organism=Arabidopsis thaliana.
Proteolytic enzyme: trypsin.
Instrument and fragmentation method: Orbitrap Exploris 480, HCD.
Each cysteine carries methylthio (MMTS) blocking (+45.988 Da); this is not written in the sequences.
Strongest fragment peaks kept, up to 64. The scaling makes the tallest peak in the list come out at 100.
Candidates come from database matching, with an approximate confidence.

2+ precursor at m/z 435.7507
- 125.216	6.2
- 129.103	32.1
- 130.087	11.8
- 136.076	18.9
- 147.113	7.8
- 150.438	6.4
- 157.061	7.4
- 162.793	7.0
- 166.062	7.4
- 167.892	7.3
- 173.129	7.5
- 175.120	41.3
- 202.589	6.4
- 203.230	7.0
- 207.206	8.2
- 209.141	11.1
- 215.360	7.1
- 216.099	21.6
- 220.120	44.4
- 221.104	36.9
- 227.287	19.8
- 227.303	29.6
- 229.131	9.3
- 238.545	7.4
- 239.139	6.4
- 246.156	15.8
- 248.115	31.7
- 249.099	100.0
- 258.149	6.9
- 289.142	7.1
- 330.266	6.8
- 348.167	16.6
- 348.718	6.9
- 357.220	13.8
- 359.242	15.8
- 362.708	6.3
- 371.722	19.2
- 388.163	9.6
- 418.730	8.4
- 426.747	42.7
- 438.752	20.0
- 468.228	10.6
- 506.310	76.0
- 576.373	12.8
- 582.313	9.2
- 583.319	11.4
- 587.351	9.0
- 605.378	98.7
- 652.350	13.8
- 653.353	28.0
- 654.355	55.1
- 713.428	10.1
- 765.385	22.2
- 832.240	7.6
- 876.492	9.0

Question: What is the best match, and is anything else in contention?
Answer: QHVFLAR
Confidence in the match: 0.99

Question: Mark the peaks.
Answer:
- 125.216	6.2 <none>
- 129.103	32.1 <none>
- 130.087	11.8 <none>
- 136.076	18.9 <none>
- 147.113	7.8 <none>
- 150.438	6.4 <none>
- 157.061	7.4 <none>
- 162.793	7.0 <none>
- 166.062	7.4 <none>
- 167.892	7.3 <none>
- 173.129	7.5 <none>
- 175.120	41.3 <y1>
- 202.589	6.4 <none>
- 203.230	7.0 <none>
- 207.206	8.2 <none>
- 209.141	11.1 <none>
- 215.360	7.1 <none>
- 216.099	21.6 <none>
- 220.120	44.4 <none>
- 221.104	36.9 <none>
- 227.287	19.8 <none>
- 227.303	29.6 <none>
- 229.131	9.3 <y2-NH3>
- 238.545	7.4 <none>
- 239.139	6.4 <none>
- 246.156	15.8 <y2>
- 248.115	31.7 <b2-H2O>
- 249.099	100.0 <b2-NH3>
- 258.149	6.9 <none>
- 289.142	7.1 <none>
- 330.266	6.8 <none>
- 348.167	16.6 <b3-NH3>
- 348.718	6.9 <none>
- 357.220	13.8 <none>
- 359.242	15.8 <y3>
- 362.708	6.3 <none>
- 371.722	19.2 <y6++>
- 388.163	9.6 <none>
- 418.730	8.4 <none>
- 426.747	42.7 <precursor-H2O++>
- 438.752	20.0 <none>
- 468.228	10.6 <none>
- 506.310	76.0 <y4>
- 576.373	12.8 <none>
- 582.313	9.2 <none>
- 583.319	11.4 <none>
- 587.351	9.0 <none>
- 605.378	98.7 <y5>
- 652.350	13.8 <none>
- 653.353	28.0 <none>
- 654.355	55.1 <none>
- 713.428	10.1 <none>
- 765.385	22.2 <none>
- 832.240	7.6 <none>
- 876.492	9.0 <none>

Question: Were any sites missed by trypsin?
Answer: Missed cleavages: none.